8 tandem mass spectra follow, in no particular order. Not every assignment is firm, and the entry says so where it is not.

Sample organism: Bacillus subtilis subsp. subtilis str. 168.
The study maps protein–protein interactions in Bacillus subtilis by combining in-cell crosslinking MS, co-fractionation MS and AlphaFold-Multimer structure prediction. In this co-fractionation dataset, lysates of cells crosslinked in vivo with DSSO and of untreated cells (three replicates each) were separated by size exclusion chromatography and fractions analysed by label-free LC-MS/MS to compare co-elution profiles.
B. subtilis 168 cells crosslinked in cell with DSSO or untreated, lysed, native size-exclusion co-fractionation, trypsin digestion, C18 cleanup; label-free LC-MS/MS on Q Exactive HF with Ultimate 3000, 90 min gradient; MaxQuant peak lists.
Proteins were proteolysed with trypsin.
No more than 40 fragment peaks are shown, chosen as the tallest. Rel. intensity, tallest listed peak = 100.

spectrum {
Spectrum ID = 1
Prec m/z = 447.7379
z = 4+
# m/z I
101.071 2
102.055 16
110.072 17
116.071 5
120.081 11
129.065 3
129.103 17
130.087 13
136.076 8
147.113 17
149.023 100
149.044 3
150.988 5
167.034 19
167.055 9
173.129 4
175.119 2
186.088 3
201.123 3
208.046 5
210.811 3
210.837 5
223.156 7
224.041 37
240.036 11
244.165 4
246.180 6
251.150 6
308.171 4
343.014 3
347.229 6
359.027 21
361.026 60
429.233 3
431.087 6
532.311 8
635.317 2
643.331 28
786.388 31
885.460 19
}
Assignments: y1 +K (147.113) | y2 +V (246.180) | y3 +T (347.229) | y5 +GQ (532.311) | b2 +HI (251.150) | b3 +G (308.171) | b6 +TPH (643.331) | b7 +E(+14.02) (786.388) | b8 +V (885.460) | y1-H2O (129.103) | y1-NH3 (130.087) | a2 (223.156) | Q immonium (101.071) | E immonium (102.055) | H immonium (110.072)
Assignment: HIGTPHE(+14.02)VLEEGQTVK
Assignment confidence: 0.85
Chemical formula: C78H126N22O26 | From protein: Small ribosomal subunit protein bS1 homolog (ypfD, P38494) | Residues: 309-324 | Neutral mass: 1786.922 Da

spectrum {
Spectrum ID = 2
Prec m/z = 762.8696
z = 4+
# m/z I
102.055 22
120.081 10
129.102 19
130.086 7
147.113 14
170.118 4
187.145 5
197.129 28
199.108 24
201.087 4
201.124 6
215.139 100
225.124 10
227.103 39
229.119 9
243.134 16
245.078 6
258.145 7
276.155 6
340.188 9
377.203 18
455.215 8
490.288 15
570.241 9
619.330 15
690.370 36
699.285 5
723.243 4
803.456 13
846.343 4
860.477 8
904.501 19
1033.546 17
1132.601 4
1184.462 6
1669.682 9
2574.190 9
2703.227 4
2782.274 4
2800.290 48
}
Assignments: no ion series assigned
Assignment: no confident match
Neutral mass: 3047.449 Da

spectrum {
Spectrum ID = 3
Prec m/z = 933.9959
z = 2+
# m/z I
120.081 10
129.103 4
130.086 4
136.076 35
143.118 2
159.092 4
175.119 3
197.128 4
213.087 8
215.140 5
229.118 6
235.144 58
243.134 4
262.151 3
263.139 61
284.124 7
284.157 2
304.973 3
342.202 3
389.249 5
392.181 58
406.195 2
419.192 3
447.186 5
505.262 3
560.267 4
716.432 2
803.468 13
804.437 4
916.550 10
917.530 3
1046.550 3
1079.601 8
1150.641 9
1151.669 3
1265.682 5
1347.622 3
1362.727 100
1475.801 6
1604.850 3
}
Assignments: y1 +R (175.119) | y6 (716.432) | y7 +S (803.468) | y8 +I (916.550) | y9 +Y (1079.601) | y10 +A (1150.641) | y11 +D (1265.682) | y12 +P (1362.727) | y13 +L (1475.801) | y14 +E (1604.850) | b2 +YV (263.139) | b3 +E (392.181) | b4 +L (505.262) | a2 (235.144) | int PD (213.087) | int EL-CO (215.140) | int VE (229.118) | int EL (243.134) | int PDA (284.124) | int VEL (342.202) | int PDAY (447.186) | int PDAYI (560.267) | Y immonium (136.076)
Assignment: YVELPDAYISVVE(+14.02)SLR
Assignment confidence: 0.65
Competing matches: YVELPDAYISVVESLR(+14.02) (0.10)
Neutral mass: 1865.977 Da

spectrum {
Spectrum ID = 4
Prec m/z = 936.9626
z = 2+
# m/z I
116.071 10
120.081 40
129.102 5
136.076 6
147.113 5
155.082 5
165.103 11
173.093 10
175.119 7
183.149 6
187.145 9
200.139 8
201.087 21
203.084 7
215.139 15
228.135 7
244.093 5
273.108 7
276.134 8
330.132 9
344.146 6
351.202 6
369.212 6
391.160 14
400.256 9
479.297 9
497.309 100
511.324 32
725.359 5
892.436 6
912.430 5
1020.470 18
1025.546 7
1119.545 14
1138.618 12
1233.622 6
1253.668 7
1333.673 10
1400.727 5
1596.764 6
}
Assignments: y1 +K (147.113) | y4 +PGV (400.256) | y5 +P (497.309) | y12 (1253.668) | y13 +F (1400.727) | b2 +AE (201.087) | b3 +E(+14.02) (344.146) | y1-H2O (129.102) | y16-H2O++ (892.436) | a2 (173.093) | int PG (155.082) | int LN-CO (200.139) | int LN (228.135) | int EE(+14.02) (273.108) | int VPPG (351.202) | F immonium (120.081)
Assignment: AEE(+14.02)EFDLNDLSVPPGVK
Assignment confidence: 0.55
Competing matches: AEEE(+14.02)FDLNDLSVPPGVK (0.30)
From protein: RNA polymerase sigma factor SigA (sigA, P06224) | Residues: 81-97 | Neutral mass: 1871.911 Da

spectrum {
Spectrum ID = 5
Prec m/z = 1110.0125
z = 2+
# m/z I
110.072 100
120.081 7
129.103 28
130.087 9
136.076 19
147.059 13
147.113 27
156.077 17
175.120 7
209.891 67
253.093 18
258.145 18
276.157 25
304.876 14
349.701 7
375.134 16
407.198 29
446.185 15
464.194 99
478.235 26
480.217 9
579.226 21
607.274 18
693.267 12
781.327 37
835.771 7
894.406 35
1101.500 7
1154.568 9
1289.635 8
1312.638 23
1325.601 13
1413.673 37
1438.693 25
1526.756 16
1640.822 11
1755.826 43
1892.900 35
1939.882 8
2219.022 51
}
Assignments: y1 +K (147.113) | y2 +E (276.157) | y3 +M (407.198) | y4 +A (478.235) | y5 +E (607.274) | y6 +C[+71.0371] (781.327) | y7 +L (894.406) | y9 +FI (1154.568) | y11 +GT (1312.638) | y12 +T (1413.673) | y13 +L (1526.756) | y14 +N (1640.822) | y15 +N[+0.9840] (1755.826) | y16 +H (1892.900) | b3 +YYH (464.194) | b4 +N[+0.9840] (579.226) | b5 +N (693.267) | b11 (1325.601) | b12 +L (1438.693) | y1-H2O (129.103) | y1-NH3 (130.087) | y2-H2O (258.145) | b3-H2O (446.185) | p-NH3++ (1101.500) | p (2219.022) | int HN[+0.9840] (253.093) | int C[+71.0371]EA (375.134) | H immonium (110.072) | F immonium (120.081) | Y immonium (136.076)
Assignment: YYHN[+0.9840]NLTGTFILC[+71.0371]EAMEK
Assignment confidence: 0.90
From protein: UDP-glucose 4-epimerase (galE, P55180) | Residues: 96-113 | Neutral mass: 2218.010 Da

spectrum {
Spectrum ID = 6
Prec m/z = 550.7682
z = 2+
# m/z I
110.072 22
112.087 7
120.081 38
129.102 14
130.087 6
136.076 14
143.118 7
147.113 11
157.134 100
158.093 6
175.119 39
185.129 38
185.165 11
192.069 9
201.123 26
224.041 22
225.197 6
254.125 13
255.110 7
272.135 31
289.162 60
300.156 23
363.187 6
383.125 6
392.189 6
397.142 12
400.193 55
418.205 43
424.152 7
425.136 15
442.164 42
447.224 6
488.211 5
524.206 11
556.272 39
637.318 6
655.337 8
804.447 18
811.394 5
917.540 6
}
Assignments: y1 +R (175.119) | y2 +N (289.162) | y3 +E(+23.96) (442.164) | b2 +AI (185.129) | b3 +D (300.156) | b4 +F (447.224) | y1-NH3 (158.093) | y2-NH3 (272.135) | y3-H2O (424.152) | y3-NH3 (425.136) | y4-NH3 (524.206) | y6-H2O++ (392.189) | a2 (157.134) | R-NH3 immonium (112.087) | F immonium (120.081)
Assignment: AIDFLVENR and an aluminium ion in place of three protons (+23.958 Da), position not fixed by the fragments
Assignment confidence: 0.90
From protein: Trigger factor (tig, P80698) | Residues: 416-424 | Neutral mass: 1099.522 Da

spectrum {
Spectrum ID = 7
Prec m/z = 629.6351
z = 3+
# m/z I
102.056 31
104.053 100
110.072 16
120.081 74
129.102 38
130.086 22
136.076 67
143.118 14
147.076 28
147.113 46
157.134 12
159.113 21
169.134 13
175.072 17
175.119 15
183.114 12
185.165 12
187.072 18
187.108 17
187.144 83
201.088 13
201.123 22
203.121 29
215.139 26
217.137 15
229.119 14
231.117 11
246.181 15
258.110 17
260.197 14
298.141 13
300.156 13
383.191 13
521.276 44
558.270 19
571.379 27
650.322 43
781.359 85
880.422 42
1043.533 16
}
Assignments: y1 +K (147.113) | y2 +V (246.181) | y5 +GSM (521.276) | y6 +E (650.322) | y7 +M (781.359) | y8 +V (880.422) | b2 +SS (175.072) | y1-H2O (129.102) | y1-NH3 (130.086) | b3-H2O (258.110) | a2 (147.076) | int IDA (300.156) | E immonium (102.056) | M immonium (104.053)
Assignment: SSTIDALSTMVMEGSMVK
Assignment confidence: 0.90
Chemical formula: C77H135N19O29S3 | From protein: Glyceraldehyde-3-phosphate dehydrogenase 1 (gapA, P09124) | Residues: 291-308 | Neutral mass: 1885.883 Da | Cleavage: one end was not made by the enzyme

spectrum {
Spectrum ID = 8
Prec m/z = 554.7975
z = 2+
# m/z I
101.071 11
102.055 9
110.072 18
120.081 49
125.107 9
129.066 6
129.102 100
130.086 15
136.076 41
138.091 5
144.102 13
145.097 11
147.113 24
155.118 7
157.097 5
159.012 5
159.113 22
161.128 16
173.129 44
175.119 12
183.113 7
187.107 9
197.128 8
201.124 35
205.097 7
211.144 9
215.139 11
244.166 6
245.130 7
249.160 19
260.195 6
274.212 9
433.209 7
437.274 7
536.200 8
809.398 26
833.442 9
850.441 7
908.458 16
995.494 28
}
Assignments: no ion series assigned
Assignment: unidentified
Neutral mass: 1107.580 Da